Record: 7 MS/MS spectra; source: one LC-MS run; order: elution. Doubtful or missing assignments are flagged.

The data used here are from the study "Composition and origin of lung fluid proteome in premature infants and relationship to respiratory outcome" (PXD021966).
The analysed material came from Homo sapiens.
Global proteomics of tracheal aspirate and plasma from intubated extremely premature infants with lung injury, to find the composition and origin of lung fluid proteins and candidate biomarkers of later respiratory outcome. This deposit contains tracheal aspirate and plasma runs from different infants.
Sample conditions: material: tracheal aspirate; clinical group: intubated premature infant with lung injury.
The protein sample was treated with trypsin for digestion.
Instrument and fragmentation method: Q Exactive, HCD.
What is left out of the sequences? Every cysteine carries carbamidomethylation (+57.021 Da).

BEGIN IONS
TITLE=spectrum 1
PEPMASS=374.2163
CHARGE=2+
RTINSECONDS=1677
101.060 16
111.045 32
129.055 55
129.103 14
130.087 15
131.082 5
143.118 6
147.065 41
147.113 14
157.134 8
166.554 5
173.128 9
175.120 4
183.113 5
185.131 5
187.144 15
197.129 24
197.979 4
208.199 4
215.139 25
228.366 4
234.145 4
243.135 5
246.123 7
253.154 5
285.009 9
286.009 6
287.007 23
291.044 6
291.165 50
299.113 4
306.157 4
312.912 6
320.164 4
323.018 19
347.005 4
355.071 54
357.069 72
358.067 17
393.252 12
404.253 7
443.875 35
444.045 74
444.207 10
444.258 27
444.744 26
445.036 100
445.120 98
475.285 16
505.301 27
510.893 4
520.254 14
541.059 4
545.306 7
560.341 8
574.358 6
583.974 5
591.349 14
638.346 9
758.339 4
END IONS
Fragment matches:
147.11 y(1) +K
234.15 y(2) +S
291.17 y(3) +G
404.25 y(4) +I
505.30 y(5) +T
253.15 y(5)²⁺
243.14 b(2) +EL
129.10 y(1)-H2O
130.09 y(1)-NH3
215.14 a(2)
Rank 1: ELTIGSK [fair]

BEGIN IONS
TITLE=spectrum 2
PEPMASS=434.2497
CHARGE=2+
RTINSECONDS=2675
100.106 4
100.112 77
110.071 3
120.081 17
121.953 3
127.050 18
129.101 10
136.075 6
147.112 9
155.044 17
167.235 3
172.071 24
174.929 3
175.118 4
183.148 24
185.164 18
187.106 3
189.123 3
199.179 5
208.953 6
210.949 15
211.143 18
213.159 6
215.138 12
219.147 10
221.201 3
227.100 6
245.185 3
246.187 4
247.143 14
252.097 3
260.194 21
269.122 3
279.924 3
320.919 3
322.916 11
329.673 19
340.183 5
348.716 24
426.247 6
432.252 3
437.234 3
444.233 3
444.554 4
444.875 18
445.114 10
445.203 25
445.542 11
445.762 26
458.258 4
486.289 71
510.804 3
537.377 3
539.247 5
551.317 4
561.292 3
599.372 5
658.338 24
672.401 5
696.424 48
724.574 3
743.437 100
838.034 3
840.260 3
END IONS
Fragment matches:
147.11 y(1) +K
260.19 y(2) +L
486.29 y(4) +PE
599.37 y(5) +L
696.42 y(6) +P
348.72 y(6)²⁺
172.07 b(2) +GN
269.12 b(3) +P
129.10 y(1)-H2O
155.04 b(2)-NH3
252.10 b(3)-NH3
340.18 internal LPE
437.23 internal PLPE
Rank 1: GNPLPELK [firm]

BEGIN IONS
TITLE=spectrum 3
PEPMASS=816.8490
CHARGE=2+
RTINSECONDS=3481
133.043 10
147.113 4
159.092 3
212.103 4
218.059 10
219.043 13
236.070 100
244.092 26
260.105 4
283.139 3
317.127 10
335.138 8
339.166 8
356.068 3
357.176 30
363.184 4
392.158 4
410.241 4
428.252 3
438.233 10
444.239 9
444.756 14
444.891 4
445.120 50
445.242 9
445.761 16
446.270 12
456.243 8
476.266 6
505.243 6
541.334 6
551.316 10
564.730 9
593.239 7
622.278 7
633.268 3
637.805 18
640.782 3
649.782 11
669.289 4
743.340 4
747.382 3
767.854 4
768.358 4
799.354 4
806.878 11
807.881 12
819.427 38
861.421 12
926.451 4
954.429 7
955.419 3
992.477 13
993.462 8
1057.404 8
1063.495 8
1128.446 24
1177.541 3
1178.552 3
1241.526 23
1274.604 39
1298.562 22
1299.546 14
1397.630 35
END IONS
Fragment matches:
236.07 y(2) +CG
335.14 y(3) +V
392.16 y(4) +G
505.24 y(5) +L
1057.40 b(9)
1128.45 b(10) +A
564.73 b(10)²⁺
1241.53 b(11) +L
1298.56 b(12) +G
649.78 b(12)²⁺
1397.63 b(13) +V
218.06 y(2)-H2O
317.13 y(3)-H2O
640.78 b(12)-H2O²⁺
133.04 imm C(cam)
159.09 imm W
Rank 1: GWDAHTTCQALGVCG [good]

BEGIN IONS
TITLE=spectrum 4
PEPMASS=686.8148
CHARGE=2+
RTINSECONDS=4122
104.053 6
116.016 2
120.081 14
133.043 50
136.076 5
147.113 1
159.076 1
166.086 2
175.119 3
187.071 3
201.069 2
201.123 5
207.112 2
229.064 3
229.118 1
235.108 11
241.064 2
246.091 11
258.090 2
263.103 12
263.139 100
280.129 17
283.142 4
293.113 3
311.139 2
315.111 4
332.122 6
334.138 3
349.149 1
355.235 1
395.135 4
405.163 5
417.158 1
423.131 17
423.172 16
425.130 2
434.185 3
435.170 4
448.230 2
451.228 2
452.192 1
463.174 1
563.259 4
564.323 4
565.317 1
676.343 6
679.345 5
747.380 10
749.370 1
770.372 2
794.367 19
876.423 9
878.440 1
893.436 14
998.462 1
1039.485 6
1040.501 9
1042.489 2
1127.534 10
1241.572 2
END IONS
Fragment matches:
175.12 y(1) +R
448.23 y(3) +CL
563.26 y(4) +D
676.34 y(5) +L
747.38 y(6) +A
876.42 y(7) +E
1039.49 y(8) +Y
187.07 b(2) +GE
334.14 b(3) +F
159.08 a(2)
120.08 imm F
133.04 imm C(cam)
136.08 imm Y
Rank 1: GEFYEALDCLR [good]

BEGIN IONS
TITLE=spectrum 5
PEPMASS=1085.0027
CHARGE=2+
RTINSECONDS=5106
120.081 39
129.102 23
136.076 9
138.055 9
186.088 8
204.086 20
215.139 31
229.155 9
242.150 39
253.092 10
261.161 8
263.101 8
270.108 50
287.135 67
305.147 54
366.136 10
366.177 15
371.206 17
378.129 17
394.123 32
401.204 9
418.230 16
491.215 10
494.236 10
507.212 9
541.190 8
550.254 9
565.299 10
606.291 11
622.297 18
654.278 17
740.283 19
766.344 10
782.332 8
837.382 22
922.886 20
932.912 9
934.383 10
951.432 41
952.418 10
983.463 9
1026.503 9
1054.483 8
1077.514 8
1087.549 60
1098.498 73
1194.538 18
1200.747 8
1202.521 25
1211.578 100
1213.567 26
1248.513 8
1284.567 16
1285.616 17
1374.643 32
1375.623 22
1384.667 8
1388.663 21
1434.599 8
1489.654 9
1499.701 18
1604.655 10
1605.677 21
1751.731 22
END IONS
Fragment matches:
305.15 y(3) +QGT
418.23 y(4) +L
565.30 y(5) +F
253.09 b(2) +DH
366.18 b(3) +L
494.24 b(4) +Q
622.30 b(5) +Q
766.34 b(7) +GS
837.38 b(8) +A
951.43 b(9) +N
1098.50 b(10) +F
1211.58 b(11) +I
606.29 b(11)²⁺
1374.64 b(12) +Y
1489.65 b(13) +D
1751.73 b(15) +DF
932.91 b(16)²⁺ +L
287.14 y(3)-H2O
401.20 y(4)-NH3
1054.48 y(9)-NH3
934.38 b(9)-NH3
1194.54 b(11)-NH3
186.09 internal QG
242.15 internal LQ
261.16 internal FI
263.10 internal DF
378.13 internal DDF
394.12 internal YDD
491.22 internal DDFL
507.21 internal IYDD
541.19 internal YDDF
120.08 imm F
136.08 imm Y
Rank 1: DHLQQGSANFIYDDFLQGT [firm]

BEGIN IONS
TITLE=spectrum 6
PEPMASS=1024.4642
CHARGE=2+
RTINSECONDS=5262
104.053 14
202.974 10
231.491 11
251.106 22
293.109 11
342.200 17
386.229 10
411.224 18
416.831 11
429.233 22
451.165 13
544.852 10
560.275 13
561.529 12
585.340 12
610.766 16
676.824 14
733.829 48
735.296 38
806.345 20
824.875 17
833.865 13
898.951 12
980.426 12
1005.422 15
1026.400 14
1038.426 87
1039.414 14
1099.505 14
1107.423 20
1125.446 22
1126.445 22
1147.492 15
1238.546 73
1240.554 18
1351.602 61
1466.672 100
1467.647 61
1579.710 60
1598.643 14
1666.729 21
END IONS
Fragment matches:
251.11 y(2) +MT
735.30 b(6)
806.35 b(7) +A
1038.43 b(9) +TM
1125.45 b(10) +S
1238.55 b(11) +I
1466.67 b(13) +LD
733.83 b(13)²⁺
451.17 y(4)-H2O
610.77 b(11)-H2O²⁺
824.88 b(15)-H2O²⁺
342.20 internal ILD
429.23 internal SILD
104.05 imm M
1126.45 b(10) 13C
Rank 1: YRGDQDATMSILDISMMT [good]

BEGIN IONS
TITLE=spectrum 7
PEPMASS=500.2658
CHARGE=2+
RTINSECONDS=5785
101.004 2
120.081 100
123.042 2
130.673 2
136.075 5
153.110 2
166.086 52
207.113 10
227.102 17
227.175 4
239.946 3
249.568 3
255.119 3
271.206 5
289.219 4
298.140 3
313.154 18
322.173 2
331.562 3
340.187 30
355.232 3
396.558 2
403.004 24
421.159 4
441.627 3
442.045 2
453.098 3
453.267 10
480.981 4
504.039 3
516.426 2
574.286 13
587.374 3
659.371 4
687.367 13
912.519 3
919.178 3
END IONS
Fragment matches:
166.09 y(1) +F
313.15 y(2) +F
227.18 b(2) +IL
687.37 b(6)
120.08 imm F
Rank 1: ILLMDTFF [speculative]